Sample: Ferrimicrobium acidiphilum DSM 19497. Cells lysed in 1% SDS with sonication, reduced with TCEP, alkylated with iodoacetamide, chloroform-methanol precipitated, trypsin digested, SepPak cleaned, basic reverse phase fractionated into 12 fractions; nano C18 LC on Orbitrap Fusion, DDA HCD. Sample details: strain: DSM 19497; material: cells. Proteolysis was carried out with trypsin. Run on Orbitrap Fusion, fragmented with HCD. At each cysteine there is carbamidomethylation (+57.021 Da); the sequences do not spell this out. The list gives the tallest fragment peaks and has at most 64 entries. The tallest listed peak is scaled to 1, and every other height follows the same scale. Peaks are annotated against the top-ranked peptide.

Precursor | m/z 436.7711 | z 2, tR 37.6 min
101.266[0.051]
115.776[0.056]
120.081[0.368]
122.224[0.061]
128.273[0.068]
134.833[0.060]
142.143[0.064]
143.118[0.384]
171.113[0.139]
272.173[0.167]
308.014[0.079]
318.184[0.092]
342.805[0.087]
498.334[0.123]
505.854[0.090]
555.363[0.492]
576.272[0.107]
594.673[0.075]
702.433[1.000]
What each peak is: 272.173 is y2; 555.363 is y5; 702.433 is y6; 171.113 is b2; 318.184 is b3; 143.118 is a2; 120.081 is immonium F
ID: AVFGLLPR (very high)
Modified residues: none
Share of listed intensity explained: 74%
Bonds covered: 3 of 7
Source protein: High-affinity branched-chain amino acid transport ATP-binding protein LivF (livF3, A0A0D8FS19)
Position in protein: 48-55